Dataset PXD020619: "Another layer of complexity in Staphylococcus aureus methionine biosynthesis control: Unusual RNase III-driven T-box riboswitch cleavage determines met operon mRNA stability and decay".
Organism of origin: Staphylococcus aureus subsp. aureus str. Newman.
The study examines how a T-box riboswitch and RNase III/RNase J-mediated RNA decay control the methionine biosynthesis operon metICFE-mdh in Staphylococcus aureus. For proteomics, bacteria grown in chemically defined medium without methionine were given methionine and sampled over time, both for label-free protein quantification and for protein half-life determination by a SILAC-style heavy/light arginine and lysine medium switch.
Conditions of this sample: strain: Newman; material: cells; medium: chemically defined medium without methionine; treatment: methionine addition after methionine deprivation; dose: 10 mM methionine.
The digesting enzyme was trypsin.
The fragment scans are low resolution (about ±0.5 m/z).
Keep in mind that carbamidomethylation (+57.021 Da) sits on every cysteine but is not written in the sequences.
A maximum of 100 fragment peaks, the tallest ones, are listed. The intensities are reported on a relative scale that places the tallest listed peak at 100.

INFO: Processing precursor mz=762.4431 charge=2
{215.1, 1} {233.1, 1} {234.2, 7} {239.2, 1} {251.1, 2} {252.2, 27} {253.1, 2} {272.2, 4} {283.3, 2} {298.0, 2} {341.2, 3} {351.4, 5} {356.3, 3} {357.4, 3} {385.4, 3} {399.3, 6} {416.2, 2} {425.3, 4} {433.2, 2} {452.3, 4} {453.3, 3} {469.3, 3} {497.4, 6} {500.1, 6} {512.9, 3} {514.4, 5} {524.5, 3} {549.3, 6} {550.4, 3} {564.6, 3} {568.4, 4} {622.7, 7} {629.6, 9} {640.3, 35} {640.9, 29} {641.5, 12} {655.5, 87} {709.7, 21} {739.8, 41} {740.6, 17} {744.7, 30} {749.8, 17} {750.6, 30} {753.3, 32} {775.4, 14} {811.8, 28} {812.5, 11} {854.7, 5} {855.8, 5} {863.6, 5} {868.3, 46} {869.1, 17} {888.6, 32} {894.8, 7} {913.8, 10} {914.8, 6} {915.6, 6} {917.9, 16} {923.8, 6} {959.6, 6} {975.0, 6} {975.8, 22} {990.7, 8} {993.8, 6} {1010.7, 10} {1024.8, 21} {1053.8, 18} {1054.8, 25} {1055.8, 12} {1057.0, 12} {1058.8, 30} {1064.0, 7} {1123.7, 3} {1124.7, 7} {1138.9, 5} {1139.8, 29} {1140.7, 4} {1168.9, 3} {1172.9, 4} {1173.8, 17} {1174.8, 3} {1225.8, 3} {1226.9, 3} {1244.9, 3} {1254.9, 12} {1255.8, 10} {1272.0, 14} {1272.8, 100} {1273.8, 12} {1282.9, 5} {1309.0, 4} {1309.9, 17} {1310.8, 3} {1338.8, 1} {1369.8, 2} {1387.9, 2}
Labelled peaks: y2-H2O (234.2) | y2 (252.2) | b3 (272.2) | y3 (351.4) | b4 (385.4) | y4-NH3 (497.4) | y4 (514.4) | y11(2+) (655.5) | parent-H2O(2+) (753.3) | y6 (775.4) | b8 (863.6) | y7 (888.6) | b9-NH3 (993.8) | b9 (1010.7) | y8 (1024.8) | y9 (1139.8) | y9 isotope (1140.7) | b10 (1173.8) | b10 isotope (1174.8) | b11-H2O (1254.9) | b11 (1272.8) | b11 isotope (1273.8) | y11 (1309.9) | y11 isotope (1310.8) | b12 (1369.8)
Putative IDs:
#1 TIGIDK[Label:13C(6)15N(2)]INFYVPK[Label:13C(6)15N(2)] [low]
#2 TLGIDK[Label:13C(6)15N(2)]INFYVPK[Label:13C(6)15N(2)] [low]
Mass alone cannot separate the I and L versions.